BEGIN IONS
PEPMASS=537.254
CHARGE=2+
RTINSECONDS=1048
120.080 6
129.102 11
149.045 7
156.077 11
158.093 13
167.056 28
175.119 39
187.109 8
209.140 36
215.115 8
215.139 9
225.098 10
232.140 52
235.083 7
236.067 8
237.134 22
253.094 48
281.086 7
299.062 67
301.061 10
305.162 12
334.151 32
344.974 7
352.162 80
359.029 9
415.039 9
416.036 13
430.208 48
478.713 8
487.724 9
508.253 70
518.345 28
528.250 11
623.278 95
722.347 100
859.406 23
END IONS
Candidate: VDHVDFEGR
Match probability: 99%
Molecular formula: C46H68N14O16; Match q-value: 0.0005; Specificity: one end was not made by the enzyme; Residues whose order the peaks leave open: F6-E7
Annotated peaks: 120.080 is Imm-F | 158.093 is y1-17 | 175.119 is y1 | 187.109 is a2 | 209.140 is int. HV-28 | 215.115 is y2-17 | 225.098 is int. DH-28 | 232.140 is y2 | 237.134 is int. HV | 253.094 is int. DH | 334.151 is b3-18 | 352.162 is b3 | 430.208 is y7(2+) | 478.713 is y8-18(2+) | 487.724 is y8(2+) | 508.253 is y4 | 528.250 is prec-18(2+) | 623.278 is y5 | 722.347 is y6 | 859.406 is y7

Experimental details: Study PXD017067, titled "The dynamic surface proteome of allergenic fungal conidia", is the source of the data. Digestion protease: trypsin. Instrument = Q Exactive.